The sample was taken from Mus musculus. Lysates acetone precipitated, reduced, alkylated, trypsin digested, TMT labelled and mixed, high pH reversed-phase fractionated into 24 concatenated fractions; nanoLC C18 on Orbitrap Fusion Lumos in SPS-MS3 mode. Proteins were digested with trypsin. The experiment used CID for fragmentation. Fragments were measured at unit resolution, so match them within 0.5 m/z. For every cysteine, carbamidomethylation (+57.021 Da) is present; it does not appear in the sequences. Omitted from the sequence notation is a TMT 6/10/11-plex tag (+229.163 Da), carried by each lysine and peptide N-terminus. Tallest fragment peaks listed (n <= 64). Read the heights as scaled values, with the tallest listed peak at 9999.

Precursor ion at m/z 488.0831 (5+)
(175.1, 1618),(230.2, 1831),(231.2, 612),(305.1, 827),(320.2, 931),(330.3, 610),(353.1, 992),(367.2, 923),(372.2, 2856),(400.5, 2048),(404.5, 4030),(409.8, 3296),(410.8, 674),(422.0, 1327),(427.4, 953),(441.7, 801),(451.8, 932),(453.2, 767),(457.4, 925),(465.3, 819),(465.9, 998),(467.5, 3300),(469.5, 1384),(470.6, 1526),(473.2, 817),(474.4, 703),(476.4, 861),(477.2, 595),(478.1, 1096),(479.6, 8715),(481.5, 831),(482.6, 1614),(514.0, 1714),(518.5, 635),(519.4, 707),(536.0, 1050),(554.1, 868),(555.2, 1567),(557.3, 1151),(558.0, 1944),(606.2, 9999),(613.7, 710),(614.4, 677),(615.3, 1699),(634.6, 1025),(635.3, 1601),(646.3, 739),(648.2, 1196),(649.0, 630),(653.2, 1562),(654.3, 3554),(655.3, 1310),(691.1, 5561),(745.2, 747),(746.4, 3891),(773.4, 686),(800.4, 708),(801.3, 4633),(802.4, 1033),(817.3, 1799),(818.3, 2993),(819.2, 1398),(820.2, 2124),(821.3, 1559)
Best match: HQVLLHVGLPPREPVLSCR
Estimated confidence: very high, 98%
Modifications: only the fixed ones; Matched intensity: 37%; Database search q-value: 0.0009; Protein's organism: Mus musculus; Observed mass: 2435.379 Da
Matched peaks: 606.2 y10++, 479.6 b6++, 691.1 y12++, 404.5 y10+++, 467.5 a2, 409.8 b9+++, 615.3 y16+++, 175.1 y1, 422.0 y3, 557.3 y9++ or b8++, 367.2 b1